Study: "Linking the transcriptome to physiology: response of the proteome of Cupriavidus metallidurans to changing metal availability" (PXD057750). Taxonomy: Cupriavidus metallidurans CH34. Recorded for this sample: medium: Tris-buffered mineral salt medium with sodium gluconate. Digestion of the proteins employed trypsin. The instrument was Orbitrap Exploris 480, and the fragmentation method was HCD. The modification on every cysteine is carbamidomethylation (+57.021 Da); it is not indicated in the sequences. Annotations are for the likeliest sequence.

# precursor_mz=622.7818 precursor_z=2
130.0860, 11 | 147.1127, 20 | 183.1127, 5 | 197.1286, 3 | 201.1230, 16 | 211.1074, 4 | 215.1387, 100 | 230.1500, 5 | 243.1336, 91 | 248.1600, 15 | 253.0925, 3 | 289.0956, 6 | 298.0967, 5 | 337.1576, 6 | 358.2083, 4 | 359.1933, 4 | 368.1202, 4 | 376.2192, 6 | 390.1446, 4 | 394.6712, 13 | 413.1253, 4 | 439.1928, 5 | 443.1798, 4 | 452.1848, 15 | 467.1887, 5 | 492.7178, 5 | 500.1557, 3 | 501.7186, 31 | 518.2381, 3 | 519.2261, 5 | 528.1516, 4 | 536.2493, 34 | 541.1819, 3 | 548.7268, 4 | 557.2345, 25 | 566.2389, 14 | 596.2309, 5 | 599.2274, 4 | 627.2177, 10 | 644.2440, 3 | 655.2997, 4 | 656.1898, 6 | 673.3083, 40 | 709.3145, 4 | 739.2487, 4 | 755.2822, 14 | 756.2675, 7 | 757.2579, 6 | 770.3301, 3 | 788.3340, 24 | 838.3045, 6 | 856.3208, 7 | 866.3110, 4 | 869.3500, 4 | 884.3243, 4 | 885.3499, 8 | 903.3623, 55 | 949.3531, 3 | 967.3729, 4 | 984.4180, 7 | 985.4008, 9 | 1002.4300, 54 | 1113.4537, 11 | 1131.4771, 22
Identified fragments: a(2) = 215.1387; b(2) = 243.1336; y(7) = 903.3623; y(8) = 1002.4300; y(5) = 673.3083; y(4) = 536.2493; y(8)^2 = 501.7186; y(9)-18^2 = 557.2345; y(6) = 788.3340; y(9) = 1131.4771; y(1) = 147.1127; y(7)^2 = 452.1848; y(2) = 248.1600; y(9)^2 = 566.2389; y(6)^2 = 394.6712; y(9)-18 = 1113.4537; y(1)-17 = 130.0860; y(8)-17 = 985.4008; y(7)-18 = 885.3499; y(8)-18 = 984.4180; y(3) = 376.2192; y(5)^2 = 337.1576; int. CQ = 289.0956; y(2)-18 = 230.1500; y(8)-18^2 = 492.7178; int. VDDH = 467.1887; y(4)-17 = 519.2261; int. HC = 298.0967; y(7)-18^2 = 443.1798; y(3)-18 = 358.2083; int. DDH = 368.1202; int. CQT = 390.1446; int. DDHC = 528.1516; y(5)-18 = 655.2997; b(6) = 709.3145; b(7) = 869.3500; y(3)-17 = 359.1933; int. DHC = 413.1253; int. DH = 253.0925; int. DHCQ = 541.1819; y(6)-18 = 770.3301; y(4)-18 = 518.2381
Rank 1: IEVDDHCQTK - 99%
Theoretical neutral mass: 1243.5503 Da; Error: -1.0 ppm; Explained intensity: 84%; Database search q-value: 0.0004; From protein: Dihydrolipoyl dehydrogenase (odhL, Q1LLP9); Protein positions: 303-312; Specificity: one end was not made by the enzyme; Residues the ladder does not order: none